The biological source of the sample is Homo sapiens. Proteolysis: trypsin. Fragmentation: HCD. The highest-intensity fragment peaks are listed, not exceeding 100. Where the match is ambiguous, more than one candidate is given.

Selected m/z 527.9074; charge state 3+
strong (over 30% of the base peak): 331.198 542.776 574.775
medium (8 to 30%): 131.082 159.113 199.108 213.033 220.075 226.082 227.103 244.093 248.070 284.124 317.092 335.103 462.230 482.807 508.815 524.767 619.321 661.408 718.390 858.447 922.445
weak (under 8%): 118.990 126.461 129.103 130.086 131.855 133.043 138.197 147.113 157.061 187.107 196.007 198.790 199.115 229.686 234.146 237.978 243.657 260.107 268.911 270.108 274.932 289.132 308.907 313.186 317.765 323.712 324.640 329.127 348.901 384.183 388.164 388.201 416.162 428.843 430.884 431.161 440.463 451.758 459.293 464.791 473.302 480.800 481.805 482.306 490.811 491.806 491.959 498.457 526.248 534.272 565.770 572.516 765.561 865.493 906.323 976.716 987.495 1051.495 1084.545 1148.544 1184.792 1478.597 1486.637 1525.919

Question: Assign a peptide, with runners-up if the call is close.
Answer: SC(+57.02)SVPEGM(+15.99)VC(+57.02)KPSK (99%)

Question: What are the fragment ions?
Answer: 147.113 -> y1; 234.146 -> y2; 331.198 -> y3; 459.293 -> y4; 619.321 -> y5; 718.390 -> y6; 922.445 -> y8; 1051.495 -> y9; 526.248 -> y9++; 1148.544 -> y10; 574.775 -> y10++; 248.070 -> b2; 335.103 -> b3; 129.103 -> y1-H2O; 130.086 -> y1-NH3; 313.186 -> y3-H2O; 858.447 -> y8-CH4SO; 987.495 -> y9-CH4SO; 1084.545 -> y10-CH4SO; 542.776 -> y10-CH4SO++; 565.770 -> y10-H2O++; 317.092 -> b3-H2O; 416.162 -> b4-H2O; 220.075 -> a2; 284.124 -> int(PEG); 388.201 -> int(VC(+57.02)K); 431.161 -> int(PEGM(+15.99)); 133.043 -> Imm-C(cam)